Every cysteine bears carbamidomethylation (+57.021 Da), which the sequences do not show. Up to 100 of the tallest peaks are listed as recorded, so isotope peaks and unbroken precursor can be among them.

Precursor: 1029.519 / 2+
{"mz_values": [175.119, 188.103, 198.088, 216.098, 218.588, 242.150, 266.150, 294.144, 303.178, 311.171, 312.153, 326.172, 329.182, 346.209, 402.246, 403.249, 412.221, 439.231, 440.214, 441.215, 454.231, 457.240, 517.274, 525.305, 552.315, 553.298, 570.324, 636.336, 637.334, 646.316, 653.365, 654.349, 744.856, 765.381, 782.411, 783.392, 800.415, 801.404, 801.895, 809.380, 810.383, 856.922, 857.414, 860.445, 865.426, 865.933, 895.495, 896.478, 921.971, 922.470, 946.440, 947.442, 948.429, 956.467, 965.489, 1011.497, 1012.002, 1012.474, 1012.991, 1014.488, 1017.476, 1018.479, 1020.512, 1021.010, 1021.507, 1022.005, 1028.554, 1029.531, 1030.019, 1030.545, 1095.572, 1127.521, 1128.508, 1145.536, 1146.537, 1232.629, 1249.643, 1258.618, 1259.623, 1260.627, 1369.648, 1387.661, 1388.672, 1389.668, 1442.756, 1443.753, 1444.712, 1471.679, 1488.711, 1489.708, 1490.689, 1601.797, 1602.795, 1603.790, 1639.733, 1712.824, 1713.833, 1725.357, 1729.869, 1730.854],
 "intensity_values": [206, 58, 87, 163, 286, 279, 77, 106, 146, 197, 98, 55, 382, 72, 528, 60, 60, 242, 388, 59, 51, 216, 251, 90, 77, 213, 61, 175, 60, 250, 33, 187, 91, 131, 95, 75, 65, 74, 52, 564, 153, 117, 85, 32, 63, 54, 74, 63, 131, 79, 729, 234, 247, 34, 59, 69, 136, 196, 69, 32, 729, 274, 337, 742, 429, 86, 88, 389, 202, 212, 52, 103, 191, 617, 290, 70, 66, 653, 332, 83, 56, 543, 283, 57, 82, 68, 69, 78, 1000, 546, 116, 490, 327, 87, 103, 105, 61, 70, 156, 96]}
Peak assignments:
175.119,y1
303.178,y2
402.246,y3
517.274,y4
646.316,y5
809.380,y6
946.440,y7
1017.476,y8
1145.536,y9
1258.618,y10
1387.661,y11
1488.711,y12
744.856,y12 2+
1601.797,y13
801.404,y13 2+
865.426,y14 2+
921.971,y15 2+
965.489,y16 2+
216.098,b2
329.182,b3
457.240,b4
570.324,b5
800.415,b7
1127.521,y9-H2O
1128.508,y9-NH3
1369.648,y11-H2O
1471.679,y12-NH3
1712.824,y14-NH3
856.922,y14-NH3 2+
198.088,b2-H2O
311.171,b3-H2O
312.153,b3-NH3
439.231,b4-H2O
440.214,b4-NH3
552.315,b5-H2O
553.298,b5-NH3
653.365,b6-H2O
654.349,b6-NH3
782.411,b7-H2O
783.392,b7-NH3
895.495,b8-H2O
896.478,b8-NH3
1095.572,b10-NH3
1232.629,b11-NH3
188.103,a2
1020.512,p-H2O 2+
1021.010,p-NH3 2+
242.150,internal LQ
403.249,y3 isotope
441.215,b4-NH3 isotope
810.383,y6 isotope
865.933,y14 2+ isotope
922.470,y15 2+ isotope
947.442,y7 isotope
1018.479,y8 isotope
1021.507,p-NH3 2+ isotope
1022.005,p-NH3 2+ 2nd isotope
1146.537,y9 isotope
1259.623,y10 isotope
1260.627,y10 2nd isotope
1388.672,y11 isotope
1389.668,y11 2nd isotope
1489.708,y12 isotope
1602.795,y13 isotope
1603.790,y13 2nd isotope
1713.833,y14-NH3 isotope
Best hit: QSLQLTELQAHYEDVQR
Posterior probability: 0.99
Runners-up: nothing close
Monoisotopic mass: 2057.0178 Da
Share of listed intensity explained: 80%
Bond coverage: 16 of 16
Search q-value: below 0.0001
Taxon: Drosophila melanogaster
Residues the ladder does not order: none

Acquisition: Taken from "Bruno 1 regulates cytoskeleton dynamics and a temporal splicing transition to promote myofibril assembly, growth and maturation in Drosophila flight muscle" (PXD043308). The biological source of the sample is Drosophila melanogaster. Enzyme: trypsin. Measured on Q Exactive HF (HCD).